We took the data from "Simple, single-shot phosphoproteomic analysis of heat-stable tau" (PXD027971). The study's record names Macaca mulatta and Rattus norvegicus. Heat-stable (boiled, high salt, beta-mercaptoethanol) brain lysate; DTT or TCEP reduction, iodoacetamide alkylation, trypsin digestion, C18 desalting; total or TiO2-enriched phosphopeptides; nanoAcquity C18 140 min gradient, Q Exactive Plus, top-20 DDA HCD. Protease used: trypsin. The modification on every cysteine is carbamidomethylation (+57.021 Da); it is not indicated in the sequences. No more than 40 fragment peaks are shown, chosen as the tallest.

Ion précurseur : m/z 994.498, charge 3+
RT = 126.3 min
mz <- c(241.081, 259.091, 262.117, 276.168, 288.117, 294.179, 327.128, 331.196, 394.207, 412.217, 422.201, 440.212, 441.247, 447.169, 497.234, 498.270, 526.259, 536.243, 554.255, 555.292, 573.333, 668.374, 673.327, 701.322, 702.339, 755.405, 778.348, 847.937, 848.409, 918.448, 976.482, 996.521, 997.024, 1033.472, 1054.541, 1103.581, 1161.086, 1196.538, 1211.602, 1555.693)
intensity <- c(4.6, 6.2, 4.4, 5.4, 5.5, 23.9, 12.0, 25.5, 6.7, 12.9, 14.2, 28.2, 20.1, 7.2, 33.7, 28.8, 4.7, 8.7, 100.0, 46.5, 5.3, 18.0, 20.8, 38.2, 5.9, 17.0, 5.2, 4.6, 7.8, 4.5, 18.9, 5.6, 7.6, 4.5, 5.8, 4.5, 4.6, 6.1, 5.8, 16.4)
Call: TSEELTDVDSPLPHYRVEPSLEGVPSK (0.90)
PTMs: none
Molecular formula: C130H205N33O47
Matched intensity: 11%
Bond coverage: 7 of 26
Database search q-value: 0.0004
Neutral mass: 2980.472 Da
Order not shown by the fragments: T1-E4, V8-D9, S10-L12, P13-V24, P25-K27
Annotated peaks: 331.196 [y3], 447.169 [b4], 847.937 [y15++], 996.521 [y18++], 997.024 [y18++ iso1], 1103.581 [y20++], 1161.086 [y21++], 1211.602 [y22++]